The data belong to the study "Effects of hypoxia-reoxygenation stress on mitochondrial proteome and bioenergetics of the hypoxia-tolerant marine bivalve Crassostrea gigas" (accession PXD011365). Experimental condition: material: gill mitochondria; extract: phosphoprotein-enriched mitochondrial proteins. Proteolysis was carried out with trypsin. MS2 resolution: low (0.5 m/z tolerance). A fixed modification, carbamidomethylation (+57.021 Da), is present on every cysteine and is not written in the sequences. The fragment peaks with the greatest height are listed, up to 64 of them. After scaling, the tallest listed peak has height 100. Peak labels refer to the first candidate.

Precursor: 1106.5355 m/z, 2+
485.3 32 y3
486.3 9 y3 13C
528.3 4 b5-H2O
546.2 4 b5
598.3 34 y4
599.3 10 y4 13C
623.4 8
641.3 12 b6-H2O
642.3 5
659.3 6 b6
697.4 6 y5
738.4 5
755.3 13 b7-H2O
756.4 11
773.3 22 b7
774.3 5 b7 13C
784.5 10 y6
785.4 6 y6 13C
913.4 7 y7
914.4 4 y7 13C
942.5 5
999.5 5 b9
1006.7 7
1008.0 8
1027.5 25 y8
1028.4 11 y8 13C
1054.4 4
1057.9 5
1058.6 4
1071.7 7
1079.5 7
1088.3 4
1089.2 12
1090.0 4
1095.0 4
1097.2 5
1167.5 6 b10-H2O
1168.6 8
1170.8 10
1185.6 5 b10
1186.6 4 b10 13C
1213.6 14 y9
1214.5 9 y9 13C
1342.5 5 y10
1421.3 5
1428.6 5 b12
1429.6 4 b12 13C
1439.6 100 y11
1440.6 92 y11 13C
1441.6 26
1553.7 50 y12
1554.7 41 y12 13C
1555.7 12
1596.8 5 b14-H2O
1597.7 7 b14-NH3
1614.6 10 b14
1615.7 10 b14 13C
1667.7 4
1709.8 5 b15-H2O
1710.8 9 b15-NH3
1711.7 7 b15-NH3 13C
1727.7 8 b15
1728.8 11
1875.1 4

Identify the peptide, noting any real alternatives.
TVEDTINPEWNESVIFYR
Match probability: 0.99

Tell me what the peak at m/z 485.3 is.
m/z 485.3 = y3; the last 3 residues (FYR), charge 1+.